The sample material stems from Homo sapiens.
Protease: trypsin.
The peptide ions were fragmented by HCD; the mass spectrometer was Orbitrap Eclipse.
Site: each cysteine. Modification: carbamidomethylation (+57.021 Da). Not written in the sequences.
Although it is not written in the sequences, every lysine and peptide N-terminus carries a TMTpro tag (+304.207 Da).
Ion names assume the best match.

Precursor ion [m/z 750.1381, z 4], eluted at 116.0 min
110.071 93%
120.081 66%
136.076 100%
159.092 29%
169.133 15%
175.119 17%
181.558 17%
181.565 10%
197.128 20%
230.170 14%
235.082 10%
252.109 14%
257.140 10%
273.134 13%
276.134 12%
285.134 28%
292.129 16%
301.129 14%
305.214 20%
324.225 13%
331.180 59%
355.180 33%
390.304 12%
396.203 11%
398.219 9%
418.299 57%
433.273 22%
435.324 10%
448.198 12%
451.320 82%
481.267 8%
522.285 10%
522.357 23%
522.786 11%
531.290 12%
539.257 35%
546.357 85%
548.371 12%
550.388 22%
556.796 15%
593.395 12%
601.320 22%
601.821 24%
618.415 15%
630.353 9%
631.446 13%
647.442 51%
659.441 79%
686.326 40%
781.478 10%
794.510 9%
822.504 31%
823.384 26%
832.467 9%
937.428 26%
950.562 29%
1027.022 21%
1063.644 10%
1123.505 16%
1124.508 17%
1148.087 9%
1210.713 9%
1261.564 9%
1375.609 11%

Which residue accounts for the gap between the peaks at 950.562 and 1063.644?
That is a gap of 113.082, so it matches leucine or isoleucine (L/I) (residue mass 113.084).

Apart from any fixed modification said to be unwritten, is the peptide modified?
Negative.

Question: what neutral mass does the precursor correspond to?
From (m/z − 1.00728) × 4 we get 2996.523 Da.

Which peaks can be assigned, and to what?
175.119 is y1 +R, 539.257 is y5, 686.326 is y6 +F, 823.384 is y7 +H, 937.428 is y8 +N, 1123.505 is y9 +W, 418.299 is b1 +L, 546.357 is b2 +Q, 659.441 is b3 +L, 822.504 is b4 +Y, 950.562 is b5 +Q, 1063.644 is b6 +L, 1210.713 is b7 +F, 1148.087 is b15-NH3^2+, 390.304 is a1, 631.446 is a3, 794.510 is a4, 252.109 is NH internal, 257.140 is FH-CO internal, 273.134 is HY-CO internal, 285.134 is FH internal, 292.129 is YQ internal, 301.129 is HY internal, 398.219 is LFH internal, 448.198 is FHY internal, 110.071 is imm H, 120.081 is imm F, 136.076 is imm Y, 159.092 is imm W, 305.214 is intact tag, 1124.508 is y9 iso1

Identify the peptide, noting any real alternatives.
  LQLYQLFHYLNHWNHFGSGYR	99%

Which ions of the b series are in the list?
b1, b2, b3, b4, b5, b6 and b7.